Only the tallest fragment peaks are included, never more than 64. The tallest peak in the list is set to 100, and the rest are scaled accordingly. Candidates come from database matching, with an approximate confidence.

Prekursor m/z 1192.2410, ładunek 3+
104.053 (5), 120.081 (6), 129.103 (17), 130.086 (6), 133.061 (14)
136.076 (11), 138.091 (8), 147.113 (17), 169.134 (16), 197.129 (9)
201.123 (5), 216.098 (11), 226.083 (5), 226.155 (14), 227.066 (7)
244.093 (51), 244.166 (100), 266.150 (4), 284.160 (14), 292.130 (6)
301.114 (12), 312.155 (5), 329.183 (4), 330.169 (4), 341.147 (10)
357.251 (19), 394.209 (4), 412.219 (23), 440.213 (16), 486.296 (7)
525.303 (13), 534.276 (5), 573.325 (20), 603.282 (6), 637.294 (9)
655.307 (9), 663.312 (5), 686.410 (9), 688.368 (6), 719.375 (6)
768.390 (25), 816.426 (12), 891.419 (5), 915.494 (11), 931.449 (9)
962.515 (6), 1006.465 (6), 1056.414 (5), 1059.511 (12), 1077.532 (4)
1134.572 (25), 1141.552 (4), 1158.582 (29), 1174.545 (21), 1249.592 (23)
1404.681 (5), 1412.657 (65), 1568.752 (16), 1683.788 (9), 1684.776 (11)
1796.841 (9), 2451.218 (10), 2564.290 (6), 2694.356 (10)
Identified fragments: 147.11 -> y1; 244.17 -> y2; 357.25 -> y3; 486.30 -> y4; 573.33 -> y5; 686.41 -> y6; 962.52 -> y8; 1077.53 -> y9; 1134.57 -> y10; 1249.59 -> y11; 1412.66 -> y12; 1568.75 -> y14; 1683.79 -> y15; 1796.84 -> y16; 244.09 -> b2; 341.15 -> b3; 440.21 -> b4; 655.31 -> b6; 768.39 -> b7; 931.45 -> b8; 1059.51 -> b9; 1158.58 -> b10; 129.10 -> y1-H2O; 130.09 -> y1-NH3; 226.16 -> y2-H2O; 226.08 -> b2-H2O; 227.07 -> b2-NH3; 637.29 -> b6-H2O; 1141.55 -> b10-NH3; 216.10 -> a2; 412.22 -> a4; 169.13 -> int. PV-CO; 197.13 -> int. PV; 201.12 -> int. SL; 266.15 -> int. PVS-H2O; 284.16 -> int. PVS; 292.13 -> int. YQ; 312.16 -> int. ELS-H2O; 329.18 -> int. SQI; 330.17 -> int. ELS; 525.30 -> int. PVSQI; 688.37 -> int. PVSQIY; 104.05 -> immonium M; 120.08 -> immonium F; 136.08 -> immonium Y
Best match: DQPVSQIYQVSTMTSLLDGVYDGDFELSEIPK, near certain
Theoretical neutral mass: 3573.7073 Da
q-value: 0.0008
Species: Bacillus subtilis

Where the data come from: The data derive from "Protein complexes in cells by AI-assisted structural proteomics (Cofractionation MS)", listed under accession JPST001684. Sample organism: Bacillus subtilis subsp. subtilis str. 168. Peptides were generated by digestion with trypsin. Spectra from Q Exactive.